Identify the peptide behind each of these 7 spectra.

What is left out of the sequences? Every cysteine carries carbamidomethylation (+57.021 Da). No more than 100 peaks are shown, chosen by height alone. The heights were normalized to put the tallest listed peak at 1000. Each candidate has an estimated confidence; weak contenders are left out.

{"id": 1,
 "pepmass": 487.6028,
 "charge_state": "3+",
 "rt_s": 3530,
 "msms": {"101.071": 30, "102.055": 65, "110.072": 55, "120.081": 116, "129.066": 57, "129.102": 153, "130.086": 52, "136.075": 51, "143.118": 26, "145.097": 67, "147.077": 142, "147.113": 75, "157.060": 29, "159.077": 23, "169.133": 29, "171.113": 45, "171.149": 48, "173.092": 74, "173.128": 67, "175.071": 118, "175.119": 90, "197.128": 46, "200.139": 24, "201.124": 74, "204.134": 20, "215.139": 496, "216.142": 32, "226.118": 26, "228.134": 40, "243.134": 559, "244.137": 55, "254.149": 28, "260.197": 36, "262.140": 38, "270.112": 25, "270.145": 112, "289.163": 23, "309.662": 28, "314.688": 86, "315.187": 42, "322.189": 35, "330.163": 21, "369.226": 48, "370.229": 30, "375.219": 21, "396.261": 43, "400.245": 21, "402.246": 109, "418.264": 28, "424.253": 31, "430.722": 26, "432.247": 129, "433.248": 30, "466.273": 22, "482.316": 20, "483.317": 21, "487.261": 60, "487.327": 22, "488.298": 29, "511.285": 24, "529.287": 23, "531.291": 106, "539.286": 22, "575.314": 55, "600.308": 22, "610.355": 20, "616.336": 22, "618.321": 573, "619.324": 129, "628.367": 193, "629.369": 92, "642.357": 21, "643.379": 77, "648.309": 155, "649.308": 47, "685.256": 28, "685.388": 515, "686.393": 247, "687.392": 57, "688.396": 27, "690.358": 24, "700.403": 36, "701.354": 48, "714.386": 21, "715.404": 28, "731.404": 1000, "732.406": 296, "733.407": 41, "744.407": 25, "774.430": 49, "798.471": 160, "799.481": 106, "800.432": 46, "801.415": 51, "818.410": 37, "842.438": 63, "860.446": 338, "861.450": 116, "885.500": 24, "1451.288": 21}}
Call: TRFENLGPQLTGK
Posterior probability: 90%
Next best: -
From protein: Transcription factor SOX-6 (SOX6, P35712)
Annotated peaks: 101.071 = Q immonium | 102.055 = E immonium | 120.081 = F immonium | 129.102 = y1-H2O | 130.086 = y1-NH3 | 147.113 = y1 | 201.124 = y4-NH3++ | 204.134 = y2 | 322.189 = y6++ | 418.264 = y4 | 643.379 = y6 | 648.309 = b5 | 649.308 = b5 M+1 | 700.403 = y7 | 818.410 = b7

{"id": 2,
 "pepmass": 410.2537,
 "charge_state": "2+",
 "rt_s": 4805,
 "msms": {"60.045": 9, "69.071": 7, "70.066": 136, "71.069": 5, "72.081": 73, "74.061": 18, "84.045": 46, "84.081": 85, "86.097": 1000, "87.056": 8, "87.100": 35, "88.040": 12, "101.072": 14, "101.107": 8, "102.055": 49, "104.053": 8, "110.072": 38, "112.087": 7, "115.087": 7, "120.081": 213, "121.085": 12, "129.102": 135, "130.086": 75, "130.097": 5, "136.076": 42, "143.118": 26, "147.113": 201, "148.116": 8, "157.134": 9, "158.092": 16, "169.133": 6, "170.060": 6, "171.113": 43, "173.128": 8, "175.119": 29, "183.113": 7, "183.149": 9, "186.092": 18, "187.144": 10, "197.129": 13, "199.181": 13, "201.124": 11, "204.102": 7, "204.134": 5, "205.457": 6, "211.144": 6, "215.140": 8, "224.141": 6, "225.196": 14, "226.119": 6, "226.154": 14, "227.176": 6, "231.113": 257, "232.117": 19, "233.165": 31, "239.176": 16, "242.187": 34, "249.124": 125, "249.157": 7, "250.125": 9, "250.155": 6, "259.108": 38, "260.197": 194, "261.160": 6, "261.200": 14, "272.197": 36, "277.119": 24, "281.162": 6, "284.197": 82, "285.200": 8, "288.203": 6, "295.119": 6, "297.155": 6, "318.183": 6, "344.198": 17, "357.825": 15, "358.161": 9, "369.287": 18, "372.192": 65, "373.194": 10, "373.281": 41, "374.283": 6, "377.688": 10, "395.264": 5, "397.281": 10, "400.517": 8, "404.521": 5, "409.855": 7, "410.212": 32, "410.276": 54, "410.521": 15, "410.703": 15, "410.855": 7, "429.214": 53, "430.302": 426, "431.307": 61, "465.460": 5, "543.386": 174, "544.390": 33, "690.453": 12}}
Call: EFLGLLK
Posterior probability: 99%
Next best: -
From protein: Sacsin (SACS, Q9NZJ4)
Annotated peaks: 84.045 = E-H2O immonium | 84.081 = K-NH3 immonium | 86.097 = L/I immonium | 87.100 = L/I immonium M+1 | 101.107 = K immonium | 102.055 = a1 | 120.081 = F immonium | 121.085 = F immonium M+1 | 129.102 = y1-H2O | 130.086 = y1-NH3 | 143.118 = int(LG-CO) | 147.113 = y1 | 148.116 = y1 M+1 | 171.113 = int(LG) | 199.181 = int(LL-CO) | 227.176 = int(LL) | 233.165 = int(FL-CO) | 242.187 = y2-H2O | 249.124 = a2 | 250.125 = a2 M+1 | 259.108 = b2-H2O | 260.197 = y2 | 261.160 = int(FL) | 261.200 = y2 M+1 | 272.197 = y5++ | 277.119 = b2 | 284.197 = int(LGL) | 285.200 = int(LGL) M+1 | 318.183 = int(FLG) | 372.192 = b3-H2O | 373.194 = b3-H2O M+1 | 373.281 = y3 | 374.283 = y3 M+1 | 397.281 = int(LGLL) | 429.214 = b4-H2O | 430.302 = y4 | 431.307 = y4 M+1 | 543.386 = y5 | 544.390 = y5 M+1 | 690.453 = y6

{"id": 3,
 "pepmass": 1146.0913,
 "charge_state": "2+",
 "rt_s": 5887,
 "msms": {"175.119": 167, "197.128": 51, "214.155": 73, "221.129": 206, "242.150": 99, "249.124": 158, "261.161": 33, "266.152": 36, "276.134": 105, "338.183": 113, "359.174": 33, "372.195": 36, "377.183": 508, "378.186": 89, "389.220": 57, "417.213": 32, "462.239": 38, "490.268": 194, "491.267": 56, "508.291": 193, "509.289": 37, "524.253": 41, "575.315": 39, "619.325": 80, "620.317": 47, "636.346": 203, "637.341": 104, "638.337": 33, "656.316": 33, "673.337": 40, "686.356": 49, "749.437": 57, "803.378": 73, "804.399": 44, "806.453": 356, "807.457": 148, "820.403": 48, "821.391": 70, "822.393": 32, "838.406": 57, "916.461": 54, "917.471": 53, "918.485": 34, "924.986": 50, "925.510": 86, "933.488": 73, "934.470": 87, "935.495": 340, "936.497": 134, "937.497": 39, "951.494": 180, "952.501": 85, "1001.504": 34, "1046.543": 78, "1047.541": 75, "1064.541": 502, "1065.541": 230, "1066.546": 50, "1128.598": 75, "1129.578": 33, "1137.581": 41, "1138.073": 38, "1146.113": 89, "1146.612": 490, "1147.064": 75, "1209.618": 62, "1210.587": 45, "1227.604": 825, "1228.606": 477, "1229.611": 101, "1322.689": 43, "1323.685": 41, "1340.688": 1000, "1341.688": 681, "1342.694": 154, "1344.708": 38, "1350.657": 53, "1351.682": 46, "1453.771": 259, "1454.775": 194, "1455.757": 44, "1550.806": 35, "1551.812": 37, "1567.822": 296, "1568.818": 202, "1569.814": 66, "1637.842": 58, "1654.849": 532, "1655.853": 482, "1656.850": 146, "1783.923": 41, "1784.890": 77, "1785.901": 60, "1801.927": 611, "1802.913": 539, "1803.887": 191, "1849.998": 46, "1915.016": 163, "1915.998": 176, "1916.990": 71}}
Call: TFQIFSNILYEEGIQGLYR
Posterior probability: 99%
Next best: -
From protein: Mitochondrial S-adenosylmethionine carrier protein (SLC25A26, Q70HW3)
Annotated peaks: 175.119 = y1 | 214.155 = int(QI-CO) | 221.129 = a2 | 242.150 = int(QI) | 249.124 = b2 | 261.161 = int(IF) | 276.134 = int(FQ) | 338.183 = y2 | 359.174 = b3-H2O | 377.183 = b3 | 378.186 = b3 M+1 | 389.220 = int(FQI) | 462.239 = int(IFSN) | 490.268 = b4 | 491.267 = b4 M+1 | 508.291 = y4 | 524.253 = y9-NH3++ | 619.325 = b5-H2O | 620.317 = b5-NH3 | 636.346 = y5 | 637.341 = b5 | 749.437 = y6 | 806.453 = y7 | 807.457 = y7 M+1 | 820.403 = b7-H2O | 821.391 = b7-NH3 | 822.393 = b7-NH3 M+1 | 838.406 = b7 | 933.488 = b8-H2O | 934.470 = b8-NH3 | 935.495 = y8 | 936.497 = y8 M+1 | 937.497 = y8 M+2 | 951.494 = b8 | 952.501 = b8 M+1 | 1046.543 = y9-H2O | 1047.541 = y9-H2O M+1 | 1064.541 = y9 | 1065.541 = y9 M+1 | 1066.546 = y9 M+2 | 1137.581 = precursor-NH3++ | 1209.618 = b10-H2O | 1210.587 = y10-NH3 | 1227.604 = y10 | 1228.606 = y10 M+1 | 1229.611 = y10 M+2 | 1322.689 = y11-H2O | 1323.685 = y11-H2O M+1 | 1340.688 = y11 | 1341.688 = y11 M+1 | 1342.694 = y11 M+2 | 1453.771 = y12 | 1454.775 = y12 M+1 | 1550.806 = y13-NH3 | 1551.812 = y13-NH3 M+1 | 1567.822 = y13 | 1568.818 = y13 M+1 | 1569.814 = y13 M+2 | 1637.842 = b14-H2O | 1654.849 = y14 | 1655.853 = y14 M+1 | 1656.850 = y14 M+2 | 1783.923 = b15 | 1784.890 = y15-NH3 | 1785.901 = y15-NH3 M+1 | 1801.927 = y15 | 1915.016 = y16

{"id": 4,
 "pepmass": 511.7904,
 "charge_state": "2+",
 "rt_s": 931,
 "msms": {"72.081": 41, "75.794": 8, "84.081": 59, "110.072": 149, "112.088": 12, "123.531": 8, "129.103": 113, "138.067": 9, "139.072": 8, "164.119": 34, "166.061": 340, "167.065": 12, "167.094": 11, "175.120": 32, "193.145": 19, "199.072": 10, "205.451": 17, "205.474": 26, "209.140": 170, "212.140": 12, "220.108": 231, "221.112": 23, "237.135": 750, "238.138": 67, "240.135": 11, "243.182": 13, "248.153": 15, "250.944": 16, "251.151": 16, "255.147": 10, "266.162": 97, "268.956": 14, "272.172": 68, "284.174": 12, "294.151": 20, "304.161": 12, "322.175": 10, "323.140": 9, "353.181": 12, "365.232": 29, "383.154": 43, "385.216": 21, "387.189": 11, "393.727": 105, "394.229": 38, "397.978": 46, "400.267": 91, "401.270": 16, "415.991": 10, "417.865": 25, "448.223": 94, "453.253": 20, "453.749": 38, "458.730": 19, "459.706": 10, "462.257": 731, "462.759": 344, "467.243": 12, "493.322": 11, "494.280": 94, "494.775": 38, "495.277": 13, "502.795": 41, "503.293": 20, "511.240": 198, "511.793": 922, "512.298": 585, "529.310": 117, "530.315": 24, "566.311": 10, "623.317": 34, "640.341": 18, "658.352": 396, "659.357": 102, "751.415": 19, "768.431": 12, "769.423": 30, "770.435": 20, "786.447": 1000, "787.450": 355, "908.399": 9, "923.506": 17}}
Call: VHKEEKPR
Posterior probability: 99%
Next best: -
From protein: Zinc finger protein 22 (ZNF22, P17026)
Annotated peaks: 72.081 = V immonium | 84.081 = K-NH3 immonium | 110.072 = H immonium | 112.088 = R-NH3 immonium | 175.120 = y1 | 209.140 = a2 | 237.135 = b2 | 238.138 = b2 M+1 | 255.147 = y2-NH3 | 266.162 = int(HK) | 272.172 = y2 | 365.232 = b3 | 385.216 = y6-NH3++ | 387.189 = int(KEE) | 393.727 = y6++ | 394.229 = y6++ M+1 | 400.267 = y3 | 401.270 = y3 M+1 | 453.253 = y7-H2O++ | 453.749 = y7-NH3++ | 462.257 = y7++ | 462.759 = y7++ M+1 | 511.793 = precursor++ | 512.298 = precursor++ M+1 | 529.310 = y4 | 530.315 = y4 M+1 | 623.317 = b5 | 640.341 = y5-H2O | 658.352 = y5 | 659.357 = y5 M+1 | 751.415 = b6 | 768.431 = y6-H2O | 769.423 = y6-NH3 | 786.447 = y6 | 787.450 = y6 M+1 | 923.506 = y7

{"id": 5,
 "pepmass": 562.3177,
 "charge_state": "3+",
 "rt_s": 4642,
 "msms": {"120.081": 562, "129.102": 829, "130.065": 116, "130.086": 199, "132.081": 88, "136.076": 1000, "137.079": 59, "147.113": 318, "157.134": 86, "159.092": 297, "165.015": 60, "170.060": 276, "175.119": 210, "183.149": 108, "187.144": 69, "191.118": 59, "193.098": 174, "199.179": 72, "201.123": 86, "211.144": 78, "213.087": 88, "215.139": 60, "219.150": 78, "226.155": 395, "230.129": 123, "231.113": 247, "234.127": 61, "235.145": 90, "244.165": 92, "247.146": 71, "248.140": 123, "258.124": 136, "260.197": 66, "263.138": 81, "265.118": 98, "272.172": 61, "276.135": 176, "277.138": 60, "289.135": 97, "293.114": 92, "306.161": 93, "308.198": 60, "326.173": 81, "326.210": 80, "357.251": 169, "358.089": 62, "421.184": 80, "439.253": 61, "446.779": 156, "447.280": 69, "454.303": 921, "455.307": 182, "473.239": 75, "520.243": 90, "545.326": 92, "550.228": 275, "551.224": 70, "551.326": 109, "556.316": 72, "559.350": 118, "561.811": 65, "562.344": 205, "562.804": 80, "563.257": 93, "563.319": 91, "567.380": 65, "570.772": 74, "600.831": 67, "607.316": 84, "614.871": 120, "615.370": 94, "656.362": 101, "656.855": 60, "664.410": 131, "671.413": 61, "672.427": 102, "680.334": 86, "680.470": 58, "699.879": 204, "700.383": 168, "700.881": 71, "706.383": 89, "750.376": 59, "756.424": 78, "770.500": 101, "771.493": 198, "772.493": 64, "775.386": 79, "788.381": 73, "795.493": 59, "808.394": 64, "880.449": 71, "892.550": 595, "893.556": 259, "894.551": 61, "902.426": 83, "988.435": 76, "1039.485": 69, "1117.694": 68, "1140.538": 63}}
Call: QFYEPKPDLLPPLK
Posterior probability: 99%
Next best: -
From protein: Fanconi anemia group I protein (FANCI, Q9NVI1)
Annotated peaks: 120.081 = F immonium | 129.102 = y1-H2O | 130.086 = y1-NH3 | 136.076 = Y immonium | 137.079 = Y immonium M+1 | 147.113 = y1 | 183.149 = int(LP-CO) | 211.144 = int(LP) | 213.087 = int(PD) | 226.155 = int(PK) | 248.140 = a2 | 258.124 = b2-H2O | 260.197 = y2 | 265.118 = int(YE-CO) | 276.135 = b2 | 277.138 = b2 M+1 | 293.114 = int(YE) | 308.198 = int(LPP) | 326.173 = int(PDL) | 357.251 = y3 | 421.184 = b3-H2O | 439.253 = int(PDLL) | 446.779 = y8++ | 447.280 = y8++ M+1 | 454.303 = y4 | 455.307 = y4 M+1 | 550.228 = b4-H2O | 556.316 = precursor-H2O+++ | 559.350 = y10++ | 567.380 = y5 | 607.316 = b10-H2O++ | 614.871 = y11-H2O++ | 615.370 = y11-H2O++ M+1 | 680.470 = y6 | 775.386 = b6-H2O | 795.493 = y7 | 892.550 = y8 | 893.556 = y8 M+1 | 894.551 = y8 M+2 | 988.435 = b8-NH3 | 1117.694 = y10

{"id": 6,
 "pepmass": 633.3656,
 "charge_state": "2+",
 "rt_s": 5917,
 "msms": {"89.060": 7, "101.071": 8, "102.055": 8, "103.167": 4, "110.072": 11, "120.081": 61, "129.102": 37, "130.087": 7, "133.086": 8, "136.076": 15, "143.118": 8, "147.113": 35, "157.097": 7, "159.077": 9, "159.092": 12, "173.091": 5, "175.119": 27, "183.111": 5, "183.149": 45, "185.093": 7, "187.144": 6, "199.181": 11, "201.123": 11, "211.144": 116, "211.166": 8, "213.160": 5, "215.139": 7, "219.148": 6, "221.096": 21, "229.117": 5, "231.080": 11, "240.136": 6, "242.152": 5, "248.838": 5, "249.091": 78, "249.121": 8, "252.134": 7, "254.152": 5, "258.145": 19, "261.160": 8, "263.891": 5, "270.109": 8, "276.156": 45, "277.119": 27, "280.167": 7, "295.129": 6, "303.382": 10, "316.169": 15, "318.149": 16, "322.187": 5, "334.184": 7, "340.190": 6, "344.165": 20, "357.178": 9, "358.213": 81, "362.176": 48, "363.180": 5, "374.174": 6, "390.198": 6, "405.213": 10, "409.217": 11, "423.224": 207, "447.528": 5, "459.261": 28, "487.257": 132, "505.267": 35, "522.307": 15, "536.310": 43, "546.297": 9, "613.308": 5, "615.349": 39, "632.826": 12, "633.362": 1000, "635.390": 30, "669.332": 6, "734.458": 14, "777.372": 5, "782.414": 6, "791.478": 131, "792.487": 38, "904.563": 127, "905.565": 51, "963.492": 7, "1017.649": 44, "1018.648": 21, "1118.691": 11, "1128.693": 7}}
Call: M[+15.9949]TIIGVILSFR
Posterior probability: 99%
Next best: -
Annotated peaks: 120.081 = F immonium | 175.119 = y1 | 185.093 = b2-CH4SO | 221.096 = a2 | 231.080 = b2-H2O | 249.091 = b2 | 322.187 = y2 | 334.184 = a3 | 344.165 = b3-H2O | 362.176 = b3 | 363.180 = b3 M+1 | 409.217 = y3 | 522.307 = y4 | 635.390 = y5 | 734.458 = y6 | 791.478 = y7 | 792.487 = y7 M+1 | 904.563 = y8 | 905.565 = y8 M+1 | 1017.649 = y9 | 1018.648 = y9 M+1 | 1118.691 = y10

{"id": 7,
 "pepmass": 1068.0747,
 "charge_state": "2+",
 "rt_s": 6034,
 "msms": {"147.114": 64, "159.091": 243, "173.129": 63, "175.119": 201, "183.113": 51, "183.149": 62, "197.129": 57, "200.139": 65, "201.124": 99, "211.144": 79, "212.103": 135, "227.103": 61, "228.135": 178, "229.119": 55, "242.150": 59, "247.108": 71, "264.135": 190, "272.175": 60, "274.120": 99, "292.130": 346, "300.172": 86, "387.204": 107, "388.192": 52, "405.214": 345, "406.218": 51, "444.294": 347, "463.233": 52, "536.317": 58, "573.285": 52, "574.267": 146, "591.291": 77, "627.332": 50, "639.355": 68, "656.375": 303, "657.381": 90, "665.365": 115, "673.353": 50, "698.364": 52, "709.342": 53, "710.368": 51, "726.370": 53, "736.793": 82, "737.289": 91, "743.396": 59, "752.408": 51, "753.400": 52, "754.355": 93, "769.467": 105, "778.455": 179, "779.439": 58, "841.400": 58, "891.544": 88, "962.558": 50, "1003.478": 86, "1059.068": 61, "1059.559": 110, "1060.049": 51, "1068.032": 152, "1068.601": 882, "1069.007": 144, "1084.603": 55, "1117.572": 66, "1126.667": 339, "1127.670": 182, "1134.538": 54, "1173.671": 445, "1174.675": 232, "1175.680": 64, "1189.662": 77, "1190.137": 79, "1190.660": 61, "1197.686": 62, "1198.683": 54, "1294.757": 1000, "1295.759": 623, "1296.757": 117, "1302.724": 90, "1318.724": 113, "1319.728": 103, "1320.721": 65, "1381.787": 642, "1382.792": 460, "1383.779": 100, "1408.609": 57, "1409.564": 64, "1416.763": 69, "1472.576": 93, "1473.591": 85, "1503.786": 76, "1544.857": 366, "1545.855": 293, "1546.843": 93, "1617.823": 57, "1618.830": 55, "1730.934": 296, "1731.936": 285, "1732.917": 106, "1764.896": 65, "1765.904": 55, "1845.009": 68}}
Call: QYIWYSPAPFLLPDGLVR
Posterior probability: 99%
Next best: -
From protein: NBAS subunit of NRZ tethering complex (NBAS, A2RRP1)
Annotated peaks: 159.091 = W immonium | 175.119 = y1 | 183.149 = int(LP-CO) | 211.144 = int(LP) | 264.135 = a2 | 272.175 = int(IW-CO) | 274.120 = b2-H2O | 292.130 = b2 | 300.172 = int(IW) | 387.204 = b3-H2O | 388.192 = b3-NH3 | 405.214 = b3 | 406.218 = b3 M+1 | 444.294 = y4 | 463.233 = int(YIW) | 573.285 = b4-H2O | 574.267 = b4-NH3 | 591.291 = b4 | 639.355 = y6-NH3 | 656.375 = y6 | 657.381 = y6 M+1 | 754.355 = b5 | 769.467 = y7 | 841.400 = b6 | 1059.068 = precursor-H2O++ | 1059.559 = precursor-NH3++ | 1126.667 = y10 | 1127.670 = y10 M+1 | 1294.757 = y12 | 1295.759 = y12 M+1 | 1296.757 = y12 M+2 | 1381.787 = y13 | 1382.792 = y13 M+1 | 1544.857 = y14 | 1545.855 = y14 M+1 | 1730.934 = y15 | 1731.936 = y15 M+1

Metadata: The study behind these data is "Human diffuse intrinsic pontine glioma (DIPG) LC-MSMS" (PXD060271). The material is from Homo sapiens. The sample: material: cells; extract: anti-Flag immunoprecipitation. Proteins were digested with trypsin. Instrument = Q Exactive HF; fragmentation = HCD.